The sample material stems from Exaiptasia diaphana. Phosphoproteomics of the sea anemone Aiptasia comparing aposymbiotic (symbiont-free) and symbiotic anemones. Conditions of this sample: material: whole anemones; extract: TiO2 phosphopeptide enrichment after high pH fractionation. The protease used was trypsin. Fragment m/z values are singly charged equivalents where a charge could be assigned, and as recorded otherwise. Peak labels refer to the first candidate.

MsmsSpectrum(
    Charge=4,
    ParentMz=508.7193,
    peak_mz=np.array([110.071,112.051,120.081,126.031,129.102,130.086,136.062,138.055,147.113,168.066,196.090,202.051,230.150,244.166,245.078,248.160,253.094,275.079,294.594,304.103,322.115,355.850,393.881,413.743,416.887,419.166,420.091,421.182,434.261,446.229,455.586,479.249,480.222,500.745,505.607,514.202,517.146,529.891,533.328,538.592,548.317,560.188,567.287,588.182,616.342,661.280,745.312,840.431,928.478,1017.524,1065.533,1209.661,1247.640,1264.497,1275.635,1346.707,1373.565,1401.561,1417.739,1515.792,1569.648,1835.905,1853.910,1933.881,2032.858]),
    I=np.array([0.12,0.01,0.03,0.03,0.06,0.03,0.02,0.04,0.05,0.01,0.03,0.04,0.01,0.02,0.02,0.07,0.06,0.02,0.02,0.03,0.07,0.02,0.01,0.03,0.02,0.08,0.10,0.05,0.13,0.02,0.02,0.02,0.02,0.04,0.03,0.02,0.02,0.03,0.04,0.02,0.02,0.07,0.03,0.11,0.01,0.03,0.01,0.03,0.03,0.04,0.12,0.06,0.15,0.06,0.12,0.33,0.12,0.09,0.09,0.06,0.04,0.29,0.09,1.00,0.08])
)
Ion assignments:
147.113	y1
248.160	y2
434.261	y4
533.328	y5
928.478	y8
1065.533	y9
355.850	y9(3+)
253.094	b2
420.091	b3
517.146	b4
588.182	b5
294.594	b5(2+)
129.102	y1-18
130.086	y1-17
230.150	y2-18
1247.640	y11-98
1346.707	y12-98
1417.739	y13-98
322.115	b3-98
419.166	b4-98
1264.497	b11-98
1401.561	b12-98
560.188	a5
110.071	imm(H)
Top hit: HDS(ph)PAVS(ph)LHEEHVSVTK [almost certain]
Modifications: phosphorylation on S3 and phosphorylation on S7; Formula: C80H128N24O34P2; Precursor error: -0.9 ppm; Explained intensity: 42%; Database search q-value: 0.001; Observed mass: 2030.848 Da; Residues whose order the peaks leave open: H1-D2, V6-L8, E10-H12, S14-V15